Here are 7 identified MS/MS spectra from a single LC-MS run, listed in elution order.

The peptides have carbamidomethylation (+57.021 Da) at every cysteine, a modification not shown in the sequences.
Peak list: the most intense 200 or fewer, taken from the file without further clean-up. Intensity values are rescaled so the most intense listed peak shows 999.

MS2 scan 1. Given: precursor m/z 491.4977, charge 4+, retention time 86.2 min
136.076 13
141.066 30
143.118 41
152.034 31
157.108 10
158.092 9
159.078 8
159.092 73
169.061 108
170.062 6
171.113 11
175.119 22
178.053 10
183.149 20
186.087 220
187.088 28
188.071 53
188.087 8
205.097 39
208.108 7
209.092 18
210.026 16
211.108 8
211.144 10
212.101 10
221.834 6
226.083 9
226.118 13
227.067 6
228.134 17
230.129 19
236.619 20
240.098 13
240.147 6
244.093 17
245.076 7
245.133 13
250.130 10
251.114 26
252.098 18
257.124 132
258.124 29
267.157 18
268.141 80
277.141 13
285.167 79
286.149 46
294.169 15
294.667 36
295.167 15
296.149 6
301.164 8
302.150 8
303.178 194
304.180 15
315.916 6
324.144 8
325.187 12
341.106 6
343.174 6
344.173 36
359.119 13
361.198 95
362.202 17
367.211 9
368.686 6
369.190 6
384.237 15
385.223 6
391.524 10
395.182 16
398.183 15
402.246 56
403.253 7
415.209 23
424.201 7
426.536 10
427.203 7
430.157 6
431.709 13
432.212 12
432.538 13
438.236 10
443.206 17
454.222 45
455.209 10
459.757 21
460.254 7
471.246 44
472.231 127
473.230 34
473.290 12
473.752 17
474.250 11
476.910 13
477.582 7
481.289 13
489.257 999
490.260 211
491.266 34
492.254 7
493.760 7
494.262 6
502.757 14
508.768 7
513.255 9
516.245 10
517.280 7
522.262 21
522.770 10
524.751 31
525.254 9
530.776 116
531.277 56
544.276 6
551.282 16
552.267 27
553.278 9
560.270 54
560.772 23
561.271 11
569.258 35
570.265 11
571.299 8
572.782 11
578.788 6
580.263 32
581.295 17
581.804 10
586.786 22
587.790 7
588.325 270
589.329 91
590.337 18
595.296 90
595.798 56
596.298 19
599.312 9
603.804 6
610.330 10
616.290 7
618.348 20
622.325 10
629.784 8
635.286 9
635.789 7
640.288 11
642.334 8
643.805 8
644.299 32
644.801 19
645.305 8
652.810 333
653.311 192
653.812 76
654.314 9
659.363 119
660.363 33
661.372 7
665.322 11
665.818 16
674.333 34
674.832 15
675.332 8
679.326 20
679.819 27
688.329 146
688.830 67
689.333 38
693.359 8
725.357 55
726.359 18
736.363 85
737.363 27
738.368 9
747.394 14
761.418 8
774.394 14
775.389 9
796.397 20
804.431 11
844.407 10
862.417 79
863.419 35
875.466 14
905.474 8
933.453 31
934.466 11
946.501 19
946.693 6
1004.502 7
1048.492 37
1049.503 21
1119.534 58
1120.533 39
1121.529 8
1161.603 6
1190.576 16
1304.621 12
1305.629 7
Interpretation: GQAWHRPINEDAVQRW
Est. probability: 0.99
Peak annotations: int AV-CO (143.118), a2 (158.092), imm W (159.092), b2-NH3 (169.061), int AV (171.113), int PI-CO (183.149), b2 (186.087), y1-H2O (187.088), y1 (205.097), int PI (211.144), int NE-H2O (226.083), int ED-H2O (227.067), int IN (228.134), int AW-CO (230.129), y3-NH3^2 (236.619), b3-NH3 (240.098), int NE (244.093), int ED (245.076), y3^2 (245.133), b3 (257.124), int AW (258.124), int QR (285.167), int HR (294.169), y4^2 (294.667), y4^2 M+1 (295.167), int WH-CO (296.149), int WH (324.144), int PIN (325.187), y2-NH3 (344.173), int NED (359.119), y2 (361.198), y2 M+1 (362.202), b6^2 (368.686), int VQR (384.237), int AWH (395.182), a4 (415.209), int NEDA (430.157), b4 (443.206), y3-H2O (471.246), y3-NH3 (472.231), y3-NH3 M+1 (473.230), b8^2 (473.752), b8^2 M+1 (474.250), int RPIN (481.289), y3 (489.257), y3 M+1 (490.260), y3 M+2 (491.266), b9-NH3^2 (522.262), b9^2 (530.776), b9^2 M+1 (531.277), int AWHR (551.282), a5 (552.267), int PINED (569.258), int PINED M+1 (570.265), y4-NH3 (571.299), b5 (580.263), b10-NH3^2 (586.786), y4 (588.325), y4 M+1 (589.329), y4 M+2 (590.337), b10^2 (595.296), b10^2 M+1 (595.798), b10^2 M+2 (596.298), y5-NH3 (642.334), b11-H2O^2 (643.805), b11-NH3^2 (644.299), b11-NH3^2 M+1 (644.801), b11-NH3^2 M+2 (645.305), b11^2 (652.810), b11^2 M+1 (653.311), b11^2 M+2 (653.812), b11^2 M+3 (654.314), y5 (659.363), y5 M+1 (660.363), y5 M+2 (661.372), b12-H2O^2 (679.326), b12-NH3^2 (679.819), b12^2 (688.329), b12^2 M+1 (688.830), b12^2 M+2 (689.333), b6 (736.363), b6 M+1 (737.363), b6 M+2 (738.368), y6 (774.394), b8 (946.501), b11 (1304.621), b11 M+1 (1305.629)

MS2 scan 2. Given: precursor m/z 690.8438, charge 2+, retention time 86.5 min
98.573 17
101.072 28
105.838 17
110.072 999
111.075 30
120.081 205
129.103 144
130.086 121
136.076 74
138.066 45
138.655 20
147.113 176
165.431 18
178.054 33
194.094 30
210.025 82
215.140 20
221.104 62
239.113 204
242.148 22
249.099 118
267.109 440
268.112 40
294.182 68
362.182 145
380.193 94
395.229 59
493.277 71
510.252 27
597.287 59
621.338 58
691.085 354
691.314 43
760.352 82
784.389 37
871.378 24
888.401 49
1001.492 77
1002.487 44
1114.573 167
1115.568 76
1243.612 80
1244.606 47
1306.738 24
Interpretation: HELLQYSDTFK
Est. probability: 0.99
Peak annotations: imm Q (101.072), imm H (110.072), imm H M+1 (111.075), imm F (120.081), y1-H2O (129.103), y1-NH3 (130.086), imm Y (136.076), y1 (147.113), a2 (239.113), int LQ (242.148), b2-H2O (249.099), b2 (267.109), b2 M+1 (268.112), y2 (294.182), b3-H2O (362.182), b3 (380.193), y3 (395.229), b4 (493.277), y4 (510.252), y5 (597.287), b5 (621.338), y6 (760.352), b6 (784.389), y7-NH3 (871.378), y7 (888.401), y8 (1001.492), y8 M+1 (1002.487), y9 (1114.573), y9 M+1 (1115.568), y10 (1243.612), y10 M+1 (1244.606)

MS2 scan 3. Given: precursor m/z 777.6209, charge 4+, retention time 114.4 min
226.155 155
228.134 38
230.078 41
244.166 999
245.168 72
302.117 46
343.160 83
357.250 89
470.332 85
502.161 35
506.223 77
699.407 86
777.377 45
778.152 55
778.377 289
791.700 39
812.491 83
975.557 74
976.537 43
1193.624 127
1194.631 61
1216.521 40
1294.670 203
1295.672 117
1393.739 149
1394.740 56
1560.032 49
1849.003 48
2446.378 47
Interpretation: GGDRGFRGDGSTDNGHQVTSMYLNDLLPK
Est. probability: 0.90
Peak annotations: y2-H2O (226.155), int QV (228.134), b3 (230.078), y2 (244.166), y2 M+1 (245.168), int LND (343.160), y3 (357.250), y4 (470.332), int YLND (506.223), y6 (699.407), y7 (812.491), y8 (975.557), y10 (1193.624), y10 M+1 (1194.631), y11 (1294.670), y11 M+1 (1295.672), y12 (1393.739), y12 M+1 (1394.740)

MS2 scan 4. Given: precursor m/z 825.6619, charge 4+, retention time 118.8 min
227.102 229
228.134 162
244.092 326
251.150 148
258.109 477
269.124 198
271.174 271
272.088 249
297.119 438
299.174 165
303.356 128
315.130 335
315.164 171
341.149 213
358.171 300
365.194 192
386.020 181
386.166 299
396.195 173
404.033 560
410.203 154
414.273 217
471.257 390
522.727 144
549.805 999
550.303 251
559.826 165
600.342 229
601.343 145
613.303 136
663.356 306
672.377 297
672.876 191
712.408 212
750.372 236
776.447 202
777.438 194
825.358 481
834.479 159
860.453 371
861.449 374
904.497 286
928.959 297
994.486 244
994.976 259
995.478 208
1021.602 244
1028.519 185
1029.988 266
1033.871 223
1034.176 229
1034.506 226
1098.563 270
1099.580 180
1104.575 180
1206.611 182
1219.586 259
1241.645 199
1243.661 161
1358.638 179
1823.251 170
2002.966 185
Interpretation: AEGGALNLHLQHAMDELNTADTREHILSSR
Est. probability: 0.90
Peak annotations: int EGG (244.092), b3 (258.109), b4-H2O (297.119), b4 (315.130), a5 (358.171), int NLH (365.194), b5 (386.166), y9^2 (549.805), y9^2 M+1 (550.303), b7 (613.303), y6 (712.408), y13^2 (750.372), y16^2 (928.959), y17^2 (994.486), y18^2 (1029.988), y28^3 (1033.871), b11 (1104.575), b12 (1241.645)

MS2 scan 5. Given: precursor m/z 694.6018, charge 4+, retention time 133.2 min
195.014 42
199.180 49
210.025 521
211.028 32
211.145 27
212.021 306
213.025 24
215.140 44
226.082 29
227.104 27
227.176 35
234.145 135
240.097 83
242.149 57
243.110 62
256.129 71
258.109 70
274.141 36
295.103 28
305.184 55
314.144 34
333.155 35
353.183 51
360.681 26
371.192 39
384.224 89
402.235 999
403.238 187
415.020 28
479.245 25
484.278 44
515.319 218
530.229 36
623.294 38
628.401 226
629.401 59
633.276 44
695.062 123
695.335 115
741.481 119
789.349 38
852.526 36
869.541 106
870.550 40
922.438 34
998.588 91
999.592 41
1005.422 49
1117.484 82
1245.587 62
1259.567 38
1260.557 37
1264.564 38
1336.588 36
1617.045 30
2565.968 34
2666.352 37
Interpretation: MKEMHESMIFANQSIEQLLIPASK
Est. probability: 0.90
Peak annotations: int LL-CO (199.180), int IP (211.145), int LL (227.176), y2 (234.145), int EQ-H2O (240.097), int QL (242.149), int NQ (243.110), int PAS (256.129), int EQ (258.109), y3 (305.184), int ANQ (314.144), int FAN (333.155), int IEQ-H2O (353.183), int IEQ (371.192), y4-H2O (384.224), y4 (402.235), y4 M+1 (403.238), int IEQL (484.278), y5 (515.319), y6 (628.401), y6 M+1 (629.401), y7 (741.481), b13^2 (789.349), y8-NH3 (852.526), y8 (869.541), y8 M+1 (870.550), y9 (998.588), y9 M+1 (999.592), b9 (1117.484)

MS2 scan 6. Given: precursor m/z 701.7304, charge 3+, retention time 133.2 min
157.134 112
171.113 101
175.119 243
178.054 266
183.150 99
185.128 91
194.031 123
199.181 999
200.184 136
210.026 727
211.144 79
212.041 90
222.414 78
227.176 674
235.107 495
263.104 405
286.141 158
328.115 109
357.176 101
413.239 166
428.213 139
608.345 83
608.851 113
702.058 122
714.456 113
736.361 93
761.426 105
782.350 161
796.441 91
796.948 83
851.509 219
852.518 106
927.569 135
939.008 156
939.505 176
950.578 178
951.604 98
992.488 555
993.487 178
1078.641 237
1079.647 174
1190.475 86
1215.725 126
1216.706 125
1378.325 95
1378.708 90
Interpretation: LLADVAAAYHQVHAILLER
Est. probability: 0.99
Peak annotations: y1 (175.119), a2 (199.181), a2 M+1 (200.184), b2 (227.176), int ADV (286.141), int ADVA (357.176), b4 (413.239), y10^2 (608.345), y10^2 M+1 (608.851), y6 (714.456), y14^2 (796.441), y14^2 M+1 (796.948), y7 (851.509), y7 M+1 (852.518), y17^2 (939.008), y17^2 M+1 (939.505), y8 (950.578), y9 (1078.641), y9 M+1 (1079.647)

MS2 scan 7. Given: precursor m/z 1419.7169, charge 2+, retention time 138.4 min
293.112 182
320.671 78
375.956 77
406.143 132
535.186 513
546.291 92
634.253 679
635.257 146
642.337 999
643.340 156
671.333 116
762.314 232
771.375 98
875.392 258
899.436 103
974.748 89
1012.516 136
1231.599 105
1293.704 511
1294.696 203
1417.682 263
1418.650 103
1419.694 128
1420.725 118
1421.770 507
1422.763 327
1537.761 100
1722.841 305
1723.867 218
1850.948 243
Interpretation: [Gln->pyro-Glu]-QMYEVQILKDADGAPALLQEPPSWR
Est. probability: 0.99
Peak annotations: int YE (293.112), b3 (406.143), b4 (535.186), b5 (634.253), b5 M+1 (635.257), y5 (642.337), y5 M+1 (643.340), b6 (762.314), y6 (771.375), b7 (875.392), y7 (899.436), y8 (1012.516), b10 (1231.599), y11 (1293.704), b12 (1417.682), y13 (1421.770), y13 M+1 (1422.763), y16 (1722.841), y17 (1850.948)

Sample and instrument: The study's record names Leishmania tarentolae and Trypanosoma cruzi cruzi. The peptides result from digestion with trypsin. Instrument: Q Exactive.